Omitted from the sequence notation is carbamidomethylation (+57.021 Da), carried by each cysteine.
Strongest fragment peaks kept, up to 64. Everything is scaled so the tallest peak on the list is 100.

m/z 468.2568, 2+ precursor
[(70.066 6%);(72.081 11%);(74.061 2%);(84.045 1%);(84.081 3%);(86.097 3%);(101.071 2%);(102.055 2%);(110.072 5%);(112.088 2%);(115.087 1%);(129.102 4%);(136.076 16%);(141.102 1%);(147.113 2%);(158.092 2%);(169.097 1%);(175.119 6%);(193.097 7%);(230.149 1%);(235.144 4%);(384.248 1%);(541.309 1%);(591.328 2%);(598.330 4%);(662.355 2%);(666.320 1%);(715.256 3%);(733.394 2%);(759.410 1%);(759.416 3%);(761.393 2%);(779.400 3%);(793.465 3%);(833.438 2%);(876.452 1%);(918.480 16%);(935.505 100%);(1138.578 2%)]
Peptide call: RLEAAGYR
Confidence: 99%
Close rivals: none
Chemical formula: C40H66N14O12 | Calculated monoisotopic mass: 934.4985 Da | Precursor mass error: +0.6 ppm | Matched intensity: 63% | Backbone bonds with an ion: 5 of 7 | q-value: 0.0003 | Species: Pseudomonas aeruginosa | Residues the ladder does not order: E3-A5
Labelled peaks: 935.505 precursor; 136.076 Imm-Y; 175.119 y_1; 598.330 b_6; 86.097 Imm-L/I; 779.400 y_7; 158.092 y_1-NH3; 761.393 b_7; 112.088 Imm-R-NH3; 733.394 a_7; 102.055 Imm-E; 666.320 y_6; 84.045 Imm-E-H2O; 541.309 b_5

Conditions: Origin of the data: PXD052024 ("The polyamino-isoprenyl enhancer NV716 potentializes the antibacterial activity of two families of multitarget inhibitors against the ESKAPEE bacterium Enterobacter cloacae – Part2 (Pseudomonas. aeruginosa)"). Origin (species): Pseudomonas aeruginosa BWHPSA046. The sample: strain: PAO1; material: total cell lysate; extract: streptavidin enrichment of desthiobiotin-clicked proteins. Peptides were generated by digestion with trypsin. Instrument: Q Exactive Plus. Fragment m/z values are singly charged equivalents where a charge could be assigned, and as recorded otherwise.